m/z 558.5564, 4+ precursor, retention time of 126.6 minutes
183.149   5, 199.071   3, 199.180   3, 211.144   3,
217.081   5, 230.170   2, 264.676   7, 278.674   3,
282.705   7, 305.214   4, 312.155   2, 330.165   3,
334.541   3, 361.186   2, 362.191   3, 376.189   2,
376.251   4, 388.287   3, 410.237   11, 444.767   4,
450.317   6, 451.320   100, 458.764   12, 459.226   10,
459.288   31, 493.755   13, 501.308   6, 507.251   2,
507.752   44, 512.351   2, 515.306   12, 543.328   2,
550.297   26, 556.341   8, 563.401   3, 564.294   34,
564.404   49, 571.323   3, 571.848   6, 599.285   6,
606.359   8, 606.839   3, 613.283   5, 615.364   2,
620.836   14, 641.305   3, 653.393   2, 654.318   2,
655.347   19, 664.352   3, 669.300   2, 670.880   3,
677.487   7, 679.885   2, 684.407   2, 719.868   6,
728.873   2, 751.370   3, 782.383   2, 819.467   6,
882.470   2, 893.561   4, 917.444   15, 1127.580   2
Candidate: (tmtpro)-AT(ph)PPPS(ph)PLLSELLK(tmtpro)
Probability correct: 99%
Chemical formula: C84[13C]14H167N17[15N]4O32P2 | Theoretical neutral mass: 2230.1912 Da | Cleavages seen: 7 of 13 | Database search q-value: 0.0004 | Observed mass: 2230.196 Da | Order not fixed by the main ion series: T2-P3, P5-L9, S10-E11
Peak labels:
* 451.320 = y1
* 564.404 = y2
* 459.288 = b2-H3PO4
* 917.444 = b6-H3PO4
* 556.341 = b3-H3PO4
* 677.487 = y3
* 282.705 = y2++
* 183.149 = int PL-CO
* 217.081 = int SE
* 305.214 = whole tag
* 376.251 = b1
* 893.561 = y5
* 199.071 = int SE-H2O
* 751.370 = b4
* 330.165 = int LSE
* 211.144 = int PL
* 669.300 = int PPPS(ph)PL
* 1127.580 = b8-H3PO4
* 654.318 = b3
* 312.155 = int LSE-H2O
* 653.393 = b4-H3PO4

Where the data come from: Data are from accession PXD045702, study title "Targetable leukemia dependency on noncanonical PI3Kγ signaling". The sample is from Homo sapiens. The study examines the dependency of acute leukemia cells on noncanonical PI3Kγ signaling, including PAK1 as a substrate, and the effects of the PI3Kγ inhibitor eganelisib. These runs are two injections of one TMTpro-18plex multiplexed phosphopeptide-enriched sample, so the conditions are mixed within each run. Sample conditions: extract: phosphopeptide enrichment (Fe-NTA). Protein digestion was performed with trypsin. Instrument and fragmentation method: Orbitrap Fusion Lumos, HCD.